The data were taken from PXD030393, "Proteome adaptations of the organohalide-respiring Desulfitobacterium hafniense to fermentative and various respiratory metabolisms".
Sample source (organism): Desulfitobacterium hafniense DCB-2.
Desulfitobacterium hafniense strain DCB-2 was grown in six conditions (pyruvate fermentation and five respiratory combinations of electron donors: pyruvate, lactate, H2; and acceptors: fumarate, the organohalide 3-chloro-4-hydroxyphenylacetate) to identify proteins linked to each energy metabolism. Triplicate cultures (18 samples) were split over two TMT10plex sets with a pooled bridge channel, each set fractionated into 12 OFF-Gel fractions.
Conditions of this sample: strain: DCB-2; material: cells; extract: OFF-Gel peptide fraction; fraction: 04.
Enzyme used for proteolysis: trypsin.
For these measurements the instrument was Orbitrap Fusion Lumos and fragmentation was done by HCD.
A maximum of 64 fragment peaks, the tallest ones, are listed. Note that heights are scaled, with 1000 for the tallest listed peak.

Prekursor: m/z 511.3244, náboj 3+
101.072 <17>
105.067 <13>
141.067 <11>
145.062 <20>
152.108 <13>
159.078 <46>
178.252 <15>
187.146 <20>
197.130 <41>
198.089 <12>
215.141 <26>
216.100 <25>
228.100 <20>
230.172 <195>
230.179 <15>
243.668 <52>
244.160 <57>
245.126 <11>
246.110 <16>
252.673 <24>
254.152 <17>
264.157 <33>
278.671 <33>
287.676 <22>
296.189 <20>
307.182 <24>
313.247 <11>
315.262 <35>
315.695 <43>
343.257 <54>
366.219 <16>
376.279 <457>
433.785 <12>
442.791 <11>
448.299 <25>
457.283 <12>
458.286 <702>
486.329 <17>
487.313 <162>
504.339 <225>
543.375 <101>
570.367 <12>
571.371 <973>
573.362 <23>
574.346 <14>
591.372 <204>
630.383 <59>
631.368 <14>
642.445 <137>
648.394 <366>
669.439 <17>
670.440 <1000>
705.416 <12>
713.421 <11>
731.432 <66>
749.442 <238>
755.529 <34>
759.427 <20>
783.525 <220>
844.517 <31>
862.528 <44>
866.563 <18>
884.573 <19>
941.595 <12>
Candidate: (+229.16)-IDLVLTGSQK(+229.16), probability 99%
PTMs: a TMT 6/10/11-plex tag on the N-terminus and a TMT 6/10/11-plex tag on K10 | Molecular formula: C63[13C]8H124N14[15N]2O20 | Error: +8.3 ppm | Explained intensity: 94% | Backbone bonds with an ion: 9 of 9
Fragment matches:
y1+: 376.279
y2+: 504.339
y2++: 252.673
y3+: 591.372
y3++: 296.189
y4+: 648.394
y5+: 749.442
y6+: 862.528
b1+: 343.257
b2+: 458.286
b3+: 571.371
b4+: 670.440
b5+: 783.525
b6+: 884.573
b7+: 941.595
y2-H2O+: 486.329
y2-NH3+: 487.313
y2-NH3++: 244.160
y3-H2O+: 573.362
y3-NH3+: 574.346
y3-NH3++: 287.676
y4-H2O+: 630.383
y4-NH3+: 631.368
y4-H2O++: 315.695
y5-H2O+: 731.432
y5-H2O++: 366.219
y6-H2O+: 844.517
b6-H2O+: 866.563
a1+: 315.262
a3+: 543.375
a4+: 642.445
a5+: 755.529
int(TG-H2O): 141.067
int(GS): 145.062
int(TG): 159.078
int(LT-CO): 187.146
int(LT-H2O): 197.130
int(SQ-H2O): 198.089
int(LT): 215.141
int(SQ): 216.100
int(TGS-H2O): 228.100
int(TGS): 246.110
imm Q: 101.072
whole tag: 230.172